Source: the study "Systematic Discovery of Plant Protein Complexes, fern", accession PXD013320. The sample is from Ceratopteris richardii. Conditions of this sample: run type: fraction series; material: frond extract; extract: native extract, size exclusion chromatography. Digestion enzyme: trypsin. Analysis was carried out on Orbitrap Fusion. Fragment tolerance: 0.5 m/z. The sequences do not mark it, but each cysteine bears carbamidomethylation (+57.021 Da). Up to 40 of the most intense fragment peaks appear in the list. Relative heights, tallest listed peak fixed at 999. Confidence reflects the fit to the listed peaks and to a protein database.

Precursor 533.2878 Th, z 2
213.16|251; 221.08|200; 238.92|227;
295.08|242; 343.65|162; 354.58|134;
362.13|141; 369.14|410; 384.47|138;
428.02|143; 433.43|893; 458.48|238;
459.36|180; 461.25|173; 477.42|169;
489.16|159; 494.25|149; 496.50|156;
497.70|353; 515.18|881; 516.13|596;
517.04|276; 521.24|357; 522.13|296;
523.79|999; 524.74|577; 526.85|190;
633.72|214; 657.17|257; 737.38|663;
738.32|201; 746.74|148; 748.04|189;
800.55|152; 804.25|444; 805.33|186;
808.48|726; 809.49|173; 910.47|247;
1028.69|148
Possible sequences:
#1 TGVASQIFSR - 98%
PTMs: none
Molecular formula: C46H76N14O15
Precursor mass error: -0.4 ppm
Share of listed intensity explained: 35%
Bond coverage: 5 of 9
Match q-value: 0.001
Protein: FAS1 domain-containing protein (KP509_02G093300, A0A8T2VCM0)
Residues: 53-62
Taxon: Ceratopteris richardii
Order not fixed by the main ion series: T1-V3, S5-Q6, S9-R10
Ion assignments:
ion	m/z
y6++	369.14
y4	522.13
p-H2O++	523.79
b7	657.17
y6	737.38
y6 13C	738.32
b8	804.25
b8 13C	805.33
y7	808.48
y7 13C	809.49